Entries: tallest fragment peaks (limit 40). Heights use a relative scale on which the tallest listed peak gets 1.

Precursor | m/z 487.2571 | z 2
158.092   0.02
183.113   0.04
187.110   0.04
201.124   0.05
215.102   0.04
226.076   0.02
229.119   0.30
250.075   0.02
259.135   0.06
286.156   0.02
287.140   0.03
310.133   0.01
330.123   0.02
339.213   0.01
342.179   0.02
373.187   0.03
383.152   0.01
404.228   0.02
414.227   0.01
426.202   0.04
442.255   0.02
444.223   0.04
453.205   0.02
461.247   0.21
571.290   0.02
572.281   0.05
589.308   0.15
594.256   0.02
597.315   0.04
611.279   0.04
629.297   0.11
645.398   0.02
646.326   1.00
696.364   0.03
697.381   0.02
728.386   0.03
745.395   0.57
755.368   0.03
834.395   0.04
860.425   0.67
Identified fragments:
m/z 404.228: y3 +QTR
m/z 461.247: y4 +G
m/z 589.308: y5 +Q
m/z 646.326: y6 +G
m/z 745.395: y7 +V
m/z 860.425: y8 +D
m/z 229.119: b2 +ID
m/z 158.092: y1-NH3
m/z 259.135: y2-NH3
m/z 444.223: y4-NH3
m/z 571.290: y5-H2O
m/z 572.281: y5-NH3
m/z 286.156: y5-H2O++
m/z 629.297: y6-NH3
m/z 201.124: a2
m/z 187.110: internal DV-CO
m/z 215.102: internal DV
m/z 342.179: internal VGQG
Sequence: IDVGQGQTR [firm]
Molecular formula: C39H68N14O15; Calculated monoisotopic mass: 972.4989 Da; Backbone bonds with an ion: 6 of 8; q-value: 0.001; Protein match: Fumarylacetoacetase (Fah, P25093); Species: Rattus norvegicus; Peptide ends: one end was not made by the enzyme; Order taken from the database: Q7-R9

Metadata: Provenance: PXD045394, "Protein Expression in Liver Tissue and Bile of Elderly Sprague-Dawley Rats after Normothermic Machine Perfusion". organism=Rattus norvegicus. Recorded for this sample: strain: Sprague-Dawley; material: liver tissue. Proteins were subjected to digestion with trypsin. The experiment used impact II as its mass spectrometer.